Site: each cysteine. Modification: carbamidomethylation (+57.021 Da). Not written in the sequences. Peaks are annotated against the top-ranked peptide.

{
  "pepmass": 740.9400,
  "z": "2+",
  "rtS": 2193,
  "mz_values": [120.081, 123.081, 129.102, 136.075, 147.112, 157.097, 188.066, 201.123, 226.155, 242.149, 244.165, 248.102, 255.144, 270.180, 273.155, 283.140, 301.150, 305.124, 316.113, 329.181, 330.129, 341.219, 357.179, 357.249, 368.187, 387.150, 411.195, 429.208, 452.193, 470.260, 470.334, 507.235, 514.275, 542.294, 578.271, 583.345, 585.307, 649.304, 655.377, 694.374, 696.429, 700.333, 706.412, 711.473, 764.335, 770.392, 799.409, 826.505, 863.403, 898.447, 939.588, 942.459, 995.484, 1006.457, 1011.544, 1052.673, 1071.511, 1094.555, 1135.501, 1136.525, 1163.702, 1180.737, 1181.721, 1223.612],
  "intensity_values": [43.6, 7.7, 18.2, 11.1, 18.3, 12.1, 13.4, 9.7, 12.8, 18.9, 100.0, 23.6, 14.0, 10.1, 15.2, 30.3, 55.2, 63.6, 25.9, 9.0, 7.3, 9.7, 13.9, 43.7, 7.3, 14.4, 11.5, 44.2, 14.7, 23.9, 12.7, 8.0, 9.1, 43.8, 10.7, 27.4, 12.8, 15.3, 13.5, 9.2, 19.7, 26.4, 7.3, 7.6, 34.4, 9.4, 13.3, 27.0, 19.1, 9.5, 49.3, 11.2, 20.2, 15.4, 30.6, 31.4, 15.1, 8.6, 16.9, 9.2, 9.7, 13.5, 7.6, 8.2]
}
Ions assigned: 147.112 (y1), 244.165 (y2), 357.249 (y3), 470.334 (y4), 711.473 (y6), 826.505 (y7), 939.588 (y8), 1052.673 (y9), 1180.737 (y10), 188.066 (b2), 301.150 (b3), 429.208 (b4), 542.294 (b5), 655.377 (b6), 1011.544 (b9), 129.102 (y1-H2O), 226.155 (y2-H2O), 1163.702 (y10-NH3), 283.140 (b3-H2O), 411.195 (b4-H2O), 273.155 (a3), 201.123 (internal SL), 242.149 (internal LQ), 329.181 (internal SLQ), 357.179 (internal LDQ), 470.260 (internal QILD)
Best match: [Carbamyl]-GSLQILDQLLLPK
How sure: almost certain, 99%
Not ruled out: nothing close
Elemental formula: C67H117N17O20
Calculated mass: 1479.8661 Da
Mass error: -0.4 ppm
Cleavages seen: 10 of 12
From protein: Methylthioribose-1-phosphate isomerase (MRI1, Q9BV20)
Location: 11-23
Protein's organism: Homo sapiens
Observed mass: 1479.865 Da

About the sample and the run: The analysed material came from Homo sapiens. Recorded for this sample: run type: fraction series; strain: HEK293; material: cells; fraction: 03. Proteins were subjected to digestion with trypsin. Fragmentation method: HCD.